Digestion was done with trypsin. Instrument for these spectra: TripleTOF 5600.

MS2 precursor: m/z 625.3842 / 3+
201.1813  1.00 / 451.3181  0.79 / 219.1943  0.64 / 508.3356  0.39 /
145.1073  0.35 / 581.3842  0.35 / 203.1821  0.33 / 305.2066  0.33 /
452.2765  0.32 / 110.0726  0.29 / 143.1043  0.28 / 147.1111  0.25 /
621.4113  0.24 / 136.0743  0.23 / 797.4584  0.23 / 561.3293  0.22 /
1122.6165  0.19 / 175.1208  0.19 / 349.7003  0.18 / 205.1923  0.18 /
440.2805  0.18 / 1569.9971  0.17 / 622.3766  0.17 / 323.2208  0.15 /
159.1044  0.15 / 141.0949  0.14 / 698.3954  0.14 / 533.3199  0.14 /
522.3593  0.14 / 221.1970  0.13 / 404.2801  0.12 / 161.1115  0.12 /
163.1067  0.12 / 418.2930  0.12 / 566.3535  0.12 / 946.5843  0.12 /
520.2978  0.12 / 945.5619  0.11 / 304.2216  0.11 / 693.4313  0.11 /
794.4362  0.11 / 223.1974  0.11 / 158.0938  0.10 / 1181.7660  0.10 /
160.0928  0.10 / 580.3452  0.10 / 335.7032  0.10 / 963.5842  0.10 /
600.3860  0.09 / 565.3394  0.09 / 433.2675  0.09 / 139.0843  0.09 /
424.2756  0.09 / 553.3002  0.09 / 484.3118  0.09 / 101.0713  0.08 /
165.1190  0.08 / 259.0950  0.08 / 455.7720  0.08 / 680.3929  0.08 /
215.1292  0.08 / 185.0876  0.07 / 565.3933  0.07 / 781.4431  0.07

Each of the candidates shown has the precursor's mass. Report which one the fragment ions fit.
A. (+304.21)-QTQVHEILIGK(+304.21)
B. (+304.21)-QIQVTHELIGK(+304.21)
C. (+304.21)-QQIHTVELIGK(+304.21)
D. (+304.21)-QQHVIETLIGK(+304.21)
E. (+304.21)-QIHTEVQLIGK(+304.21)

Choose D, (+304.21)-QQHVIETLIGK(+304.21).

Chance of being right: 0.99
Peak labels: imm(Q) (101.0713); imm(H) (110.0726); b3(2+) (349.7003); b1 (433.2675); y1 (451.3181); b5(2+) (455.7720); y2 (508.3356); b6(2+) (520.2978); b2 (561.3293); y3 (621.4113); b3 (698.3954); b4 (797.4584); y6-H2O (946.5843); b7-H2O (1122.6165)